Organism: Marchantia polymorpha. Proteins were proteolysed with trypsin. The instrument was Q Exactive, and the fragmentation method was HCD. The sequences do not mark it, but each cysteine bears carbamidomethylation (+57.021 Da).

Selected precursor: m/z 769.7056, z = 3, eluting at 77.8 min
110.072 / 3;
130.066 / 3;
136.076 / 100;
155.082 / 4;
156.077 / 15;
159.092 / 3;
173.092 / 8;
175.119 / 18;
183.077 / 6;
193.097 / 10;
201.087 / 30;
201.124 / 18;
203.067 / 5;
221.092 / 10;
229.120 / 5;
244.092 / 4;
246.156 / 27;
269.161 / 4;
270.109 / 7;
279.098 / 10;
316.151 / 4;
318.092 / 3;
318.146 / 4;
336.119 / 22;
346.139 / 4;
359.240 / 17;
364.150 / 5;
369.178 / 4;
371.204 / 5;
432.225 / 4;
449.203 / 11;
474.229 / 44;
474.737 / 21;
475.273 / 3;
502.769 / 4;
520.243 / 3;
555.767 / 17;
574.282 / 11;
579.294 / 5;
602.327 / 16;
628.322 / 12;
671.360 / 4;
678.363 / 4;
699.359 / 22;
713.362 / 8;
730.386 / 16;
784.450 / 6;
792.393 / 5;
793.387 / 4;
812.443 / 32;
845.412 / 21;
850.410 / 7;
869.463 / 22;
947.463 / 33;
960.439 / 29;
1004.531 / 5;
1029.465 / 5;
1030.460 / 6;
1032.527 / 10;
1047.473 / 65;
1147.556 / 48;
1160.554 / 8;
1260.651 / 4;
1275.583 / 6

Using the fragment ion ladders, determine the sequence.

The precursor appears at m/z 769.7056 with charge 3+; its neutral mass is 2306.095 Da.

With water plus a proton (19.018) as the starting point, the y ladder from the C-terminus reads:
y1 175.119: +156.101 = R
y2 246.156: +71.037 = A
y3 359.240: +113.084 = L/I
y5 602.327: +243.087 = a gap that may be D + Q, or E + N, or G + W (this step gives no order)
y6 730.386: +128.059 = Q
y7 845.412: +115.026 = D
y8 960.439: +115.027 = D
y9 1047.473: +87.034 = S
y10 1160.554: +113.081 = L/I
y11 1275.583: +115.029 = D
MH+ exceeds the last y ion by 1031.52, corresponding to a gap of unknown composition

b ions read from the N-terminal end; the starting point is a proton (1.007):
b ion 371.204: +370.197 = a gap of unknown composition
b ion 628.322: +257.118 = a gap that may be A + W, or E + K, or E + Q (this step gives no order)
b ion 699.359: +71.037 = A
b ion 812.443: +113.084 = L/I
b ion 869.463: +57.020 = G
b ion 1032.527: +163.064 = Y
b ion 1147.556: +115.029 = D
b ion 1260.651: +113.095 = L/I

That gives <370.197><257.118>ALGYDLSDDQ<243.087>LAR; these steps do not settle the rest. Leu and Ile weigh the same, so both are written L.

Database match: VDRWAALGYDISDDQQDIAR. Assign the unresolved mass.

- VDR: calculated 370.196, observed 370.197
- WA: calculated 257.116, observed 257.118
- QD: calculated 243.086, observed 243.087
Calculated mass 2306.093 Da; observed 2306.095 Da.

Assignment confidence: 99%
What each peak is: 136.076 is imm Y | 1047.473 is y9 | 1147.556 is b10 | 812.443 is b7 | 960.439 is y8 | 246.156 is y2 | 699.359 is b6 | 869.463 is b8 | 336.119 is internal GYD | 845.412 is y7 | 175.119 is y1 | 201.124 is internal IS | 359.240 is y3 | 602.327 is y5 | 730.386 is y6 | 628.322 is b5 | 449.203 is internal LGYD | 574.282 is b10^2+ | 193.097 is internal GY-28 | 221.092 is internal GY | 1032.527 is b9 | 279.098 is internal YD | 1160.554 is y10 | 713.362 is y6-17 | 1275.583 is y11 | 1030.460 is y9-18 iso1 | 784.450 is a7 | 203.067 is internal SD | 371.204 is b3 | 1029.465 is y9-18 | 1004.531 is a9 | 229.120 is internal DI | 671.360 is a6 | 1260.651 is b11 | 316.151 is internal DIS | 244.092 is internal DQ | 159.092 is imm W | 318.092 is internal SDD